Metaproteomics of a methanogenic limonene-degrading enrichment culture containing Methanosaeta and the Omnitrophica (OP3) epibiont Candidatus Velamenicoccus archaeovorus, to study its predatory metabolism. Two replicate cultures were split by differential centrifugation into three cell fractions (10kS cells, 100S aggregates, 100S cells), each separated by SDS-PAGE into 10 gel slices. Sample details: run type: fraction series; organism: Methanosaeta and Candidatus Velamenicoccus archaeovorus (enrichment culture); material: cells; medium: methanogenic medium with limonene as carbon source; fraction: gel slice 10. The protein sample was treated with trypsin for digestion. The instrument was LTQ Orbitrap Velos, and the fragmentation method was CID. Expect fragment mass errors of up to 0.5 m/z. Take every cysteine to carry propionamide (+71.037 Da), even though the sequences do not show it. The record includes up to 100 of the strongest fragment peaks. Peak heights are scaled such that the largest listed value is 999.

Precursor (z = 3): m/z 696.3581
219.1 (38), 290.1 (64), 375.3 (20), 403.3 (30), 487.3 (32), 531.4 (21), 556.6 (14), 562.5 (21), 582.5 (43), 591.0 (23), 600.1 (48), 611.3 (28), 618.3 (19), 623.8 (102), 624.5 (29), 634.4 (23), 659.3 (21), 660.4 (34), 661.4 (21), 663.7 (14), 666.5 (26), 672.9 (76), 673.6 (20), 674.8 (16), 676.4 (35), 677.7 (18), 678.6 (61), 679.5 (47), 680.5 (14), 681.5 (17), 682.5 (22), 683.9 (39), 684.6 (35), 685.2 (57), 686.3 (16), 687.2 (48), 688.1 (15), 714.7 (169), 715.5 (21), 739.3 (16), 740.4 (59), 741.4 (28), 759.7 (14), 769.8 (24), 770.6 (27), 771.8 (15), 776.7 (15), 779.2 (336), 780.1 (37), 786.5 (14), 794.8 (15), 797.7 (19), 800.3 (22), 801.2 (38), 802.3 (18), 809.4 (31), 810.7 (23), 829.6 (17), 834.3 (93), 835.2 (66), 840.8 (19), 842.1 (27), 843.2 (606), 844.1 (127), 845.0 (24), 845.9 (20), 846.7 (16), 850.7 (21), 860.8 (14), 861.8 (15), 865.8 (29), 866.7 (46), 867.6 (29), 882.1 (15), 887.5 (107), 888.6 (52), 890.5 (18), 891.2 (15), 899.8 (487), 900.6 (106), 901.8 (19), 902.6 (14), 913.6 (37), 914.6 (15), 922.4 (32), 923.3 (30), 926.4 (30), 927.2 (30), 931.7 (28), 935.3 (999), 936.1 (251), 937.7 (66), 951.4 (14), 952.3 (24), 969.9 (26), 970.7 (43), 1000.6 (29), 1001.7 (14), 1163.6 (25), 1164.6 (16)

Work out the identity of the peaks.
y12++ = 714.7 | y13++ = 779.2 | y14++ = 843.2 | y15++ = 899.8 | y16++ = 935.3 | y16+++ = 623.8 | b2 = 219.1 | b3 = 290.1 | b4 = 403.3 | b5 = 531.4 | b6 = 660.4 | y14-H2O++ or y14-NH3++ = 834.3

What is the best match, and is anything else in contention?
AFALQEGEQVLWEGRPEK [0.99]

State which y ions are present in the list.
y12, y13, y14, y15 and y16.

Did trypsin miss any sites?
Count: 0.

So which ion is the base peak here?
The peak at m/z 935.3 is the ion y16++, which here means the last 16 residues (ALQEGEQVLWEGRPEK), charge 2+.

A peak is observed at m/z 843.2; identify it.
The peak at m/z 843.2 is the ion y14++, which here means the last 14 residues (QEGEQVLWEGRPEK), charge 2+.